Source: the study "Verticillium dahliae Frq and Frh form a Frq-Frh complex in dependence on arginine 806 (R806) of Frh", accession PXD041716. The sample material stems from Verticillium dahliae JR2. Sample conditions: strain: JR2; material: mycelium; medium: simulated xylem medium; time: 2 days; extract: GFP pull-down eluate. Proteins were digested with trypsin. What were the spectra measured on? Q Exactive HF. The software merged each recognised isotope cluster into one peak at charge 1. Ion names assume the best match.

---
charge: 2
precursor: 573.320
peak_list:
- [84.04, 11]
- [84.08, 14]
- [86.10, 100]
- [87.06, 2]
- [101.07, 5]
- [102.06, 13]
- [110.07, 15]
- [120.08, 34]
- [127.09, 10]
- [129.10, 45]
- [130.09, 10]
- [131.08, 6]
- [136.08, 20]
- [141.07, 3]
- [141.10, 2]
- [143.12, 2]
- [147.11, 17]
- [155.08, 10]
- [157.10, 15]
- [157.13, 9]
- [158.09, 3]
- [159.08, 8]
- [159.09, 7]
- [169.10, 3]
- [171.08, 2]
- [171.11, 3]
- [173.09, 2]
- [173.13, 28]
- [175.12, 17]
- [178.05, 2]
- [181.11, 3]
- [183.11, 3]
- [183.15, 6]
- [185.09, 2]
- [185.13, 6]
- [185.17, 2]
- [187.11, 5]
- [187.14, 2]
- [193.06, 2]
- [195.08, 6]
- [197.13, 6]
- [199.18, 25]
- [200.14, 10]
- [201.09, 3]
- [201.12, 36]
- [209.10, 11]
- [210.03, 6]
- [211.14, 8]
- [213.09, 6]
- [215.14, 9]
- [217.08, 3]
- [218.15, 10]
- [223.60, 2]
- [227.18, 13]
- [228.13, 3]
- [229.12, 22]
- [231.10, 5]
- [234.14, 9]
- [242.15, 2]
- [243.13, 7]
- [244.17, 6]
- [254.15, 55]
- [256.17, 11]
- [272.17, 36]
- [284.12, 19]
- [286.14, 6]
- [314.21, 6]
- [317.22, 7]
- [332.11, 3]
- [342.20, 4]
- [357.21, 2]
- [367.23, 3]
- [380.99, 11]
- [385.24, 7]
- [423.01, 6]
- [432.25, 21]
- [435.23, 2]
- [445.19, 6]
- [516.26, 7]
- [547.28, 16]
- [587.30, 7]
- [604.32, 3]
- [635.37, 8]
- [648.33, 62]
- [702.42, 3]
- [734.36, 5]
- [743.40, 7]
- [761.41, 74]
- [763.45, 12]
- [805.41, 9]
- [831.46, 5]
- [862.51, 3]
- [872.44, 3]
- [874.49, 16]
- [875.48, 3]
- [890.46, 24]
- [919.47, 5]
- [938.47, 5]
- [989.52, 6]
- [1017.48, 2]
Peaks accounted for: 147.11: y1 +K, 218.15: y2 +A, 317.22: y3 +V, 432.25: y4 +D, 648.33: y6 +TD, 761.41: y7 +L, 874.49: y8 +L, 159.08: b2 +AS, 385.24: b4 +LL, 129.10: y1-H2O, 130.09: y1-NH3, 200.14: y2-H2O, 201.12: y2-NH3, 743.40: y7-H2O, 141.07: b2-H2O, 254.15: b3-H2O, 367.23: b4-H2O, 131.08: a2, 244.17: a3, 286.14: int(DVA), 314.21: int(SLL), 332.11: int(TDD), 445.19: int(LTDD), 84.08: imm(K-NH3), 86.10: imm(L/I)
Call: ASLLLTDDVAK
Match confidence: good
Other contenders: none
Chemical formula: C50H88N12O18
Matched intensity: 47%
Backbone bonds with an ion: 8 of 10
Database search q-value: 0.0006
Measured neutral mass: 1144.625 Da